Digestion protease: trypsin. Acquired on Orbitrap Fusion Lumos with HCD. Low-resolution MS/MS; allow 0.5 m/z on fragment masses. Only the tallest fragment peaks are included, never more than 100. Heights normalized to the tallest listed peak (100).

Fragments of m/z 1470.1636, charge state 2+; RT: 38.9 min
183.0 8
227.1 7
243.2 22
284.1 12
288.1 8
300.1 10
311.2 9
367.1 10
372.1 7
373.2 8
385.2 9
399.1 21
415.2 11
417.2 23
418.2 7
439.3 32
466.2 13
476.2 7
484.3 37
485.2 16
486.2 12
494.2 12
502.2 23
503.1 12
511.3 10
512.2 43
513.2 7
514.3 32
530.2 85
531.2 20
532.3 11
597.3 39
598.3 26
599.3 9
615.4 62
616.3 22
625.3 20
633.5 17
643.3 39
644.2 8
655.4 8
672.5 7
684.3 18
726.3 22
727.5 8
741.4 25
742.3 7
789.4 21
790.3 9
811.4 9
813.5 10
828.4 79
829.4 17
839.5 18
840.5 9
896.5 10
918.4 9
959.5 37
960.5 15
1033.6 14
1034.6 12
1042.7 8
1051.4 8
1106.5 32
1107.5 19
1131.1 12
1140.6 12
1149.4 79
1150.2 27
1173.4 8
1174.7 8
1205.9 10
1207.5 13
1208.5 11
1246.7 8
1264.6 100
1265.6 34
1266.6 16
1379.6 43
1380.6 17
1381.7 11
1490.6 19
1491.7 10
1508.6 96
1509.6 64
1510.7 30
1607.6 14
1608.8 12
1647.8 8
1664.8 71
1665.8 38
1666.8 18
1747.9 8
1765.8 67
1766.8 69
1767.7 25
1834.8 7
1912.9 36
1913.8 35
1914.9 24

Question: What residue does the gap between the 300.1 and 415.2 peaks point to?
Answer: Here the gap is 115.1, a match for aspartate (D) with its residue mass of 115.0.

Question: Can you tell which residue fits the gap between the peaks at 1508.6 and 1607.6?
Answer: The interval measures 99.0 and matches valine (V), residue mass 99.1.

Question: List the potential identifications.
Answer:
1. LEGDDIPVSTFTGVEDGTFMSGSSAYEK 99%

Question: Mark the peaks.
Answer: y12 at 1264.6; y14 at 1508.6; b5 at 530.2; y8 at 828.4; y22(2+) at 1149.4; y16 at 1664.8; y17 13C at 1766.8; y17 at 1765.8; y14 13C at 1509.6; a6 at 615.4; b5-H2O at 512.2; y13 at 1379.6; b6 at 643.3; y5 at 597.3; y16 13C at 1665.8; y9 at 959.5; y18 at 1912.9; y18 13C at 1913.8; y12 13C at 1265.6; y10 at 1106.5; y3 at 439.3; y7 at 741.4; a5 at 502.2; b2 at 243.2; b6-H2O at 625.3; b5 13C at 531.2; y10 13C at 1107.5; y14-H2O at 1490.6; y6 at 684.3; b8 at 839.5; y13 13C at 1380.6; y8 13C at 829.4; y9 13C at 960.5; y15 at 1607.6; y11 at 1207.5; y15 13C at 1608.8; b4 at 415.2; y11 13C at 1208.5; b3 at 300.1; y14-H2O 13C at 1491.7; a8 at 811.4; b8 13C at 840.5; y12-H2O at 1246.7; b6 13C at 644.2; b11 at 1174.7; y7 13C at 742.3